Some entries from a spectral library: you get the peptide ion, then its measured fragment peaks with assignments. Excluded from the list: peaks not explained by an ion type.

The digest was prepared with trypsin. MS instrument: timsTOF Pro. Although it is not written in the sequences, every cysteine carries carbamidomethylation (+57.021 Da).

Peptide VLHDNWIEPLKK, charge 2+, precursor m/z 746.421
'1279.6765': 100 [y10]
'1491.8364': 83 [precursor]
'485.3436': 44 [y4]
'1142.6210': 36 [y9]
'1007.5109': 31 [b8]
'1027.6064': 29 [y8]
'765.3661': 25 [b6]
'913.5494': 16 [y7]
'614.3865': 14 [y5]
'737.3727': 10 [a6]
'878.4468': 10 [b7]
'553.2125': 10 [internal-HDNW]
'275.2086': 8 [y2]
'696.8753': 5 [y11 2+]
'861.4186': 5 [b7-NH3]
'727.4666': 5 [y6]
'552.7693': 4 [b9 2+]
'579.2792': 4 [b5]
'632.3439': 4 [y10-NH3 2+ iso1]
'631.8424': 3 [y10-NH3 2+]
Chance of being right: 99%